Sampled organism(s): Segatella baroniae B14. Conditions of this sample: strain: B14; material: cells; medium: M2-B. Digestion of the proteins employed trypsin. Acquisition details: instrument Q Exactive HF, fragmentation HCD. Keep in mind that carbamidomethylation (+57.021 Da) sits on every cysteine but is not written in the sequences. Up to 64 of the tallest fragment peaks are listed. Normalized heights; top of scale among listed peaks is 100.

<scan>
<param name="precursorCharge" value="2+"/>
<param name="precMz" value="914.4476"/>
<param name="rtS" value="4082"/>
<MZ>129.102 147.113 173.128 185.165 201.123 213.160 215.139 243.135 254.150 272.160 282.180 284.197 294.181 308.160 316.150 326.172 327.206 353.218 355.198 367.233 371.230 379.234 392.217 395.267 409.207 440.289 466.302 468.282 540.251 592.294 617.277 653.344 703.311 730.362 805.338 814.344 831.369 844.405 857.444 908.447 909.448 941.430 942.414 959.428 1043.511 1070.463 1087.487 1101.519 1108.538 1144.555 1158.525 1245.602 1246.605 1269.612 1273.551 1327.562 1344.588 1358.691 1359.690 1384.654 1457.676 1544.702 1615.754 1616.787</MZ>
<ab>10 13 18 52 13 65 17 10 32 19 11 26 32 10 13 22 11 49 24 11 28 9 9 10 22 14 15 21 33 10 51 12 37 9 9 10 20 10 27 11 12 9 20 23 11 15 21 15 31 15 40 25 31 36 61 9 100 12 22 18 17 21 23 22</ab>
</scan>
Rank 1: VLASIADAQQQYMDFK (0.99)
Modified residues: none | Precursor mass error: -3.6 ppm | Cleavages seen: 14 of 15 | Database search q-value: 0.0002 | Neutral mass: 1826.881 Da
Annotation:
ion	m/z
y1-18	129.102
y1	147.113
internal SI-28	173.128
a2	185.165
internal SI	201.123
b2	213.160
internal LAS-18	254.150
internal LAS	272.160
b3	284.197
y2	294.181
b4-18	353.218
b4	371.230
y3	409.207
b5-18	466.302
y4	540.251
y5	703.311
y6-17	814.344
y6	831.369
y7	959.428
y8-17	1070.463
y8	1087.487
y9	1158.525
y10	1273.551
y11-17	1327.562
y11	1344.588
y12	1457.676
y13	1544.702
y14	1615.754
Probable co-eluting peptide: IPSGLLTTTYSVAEASSK [z=2] - b4 355.198, y4 392.217, b5 468.282, y6 592.294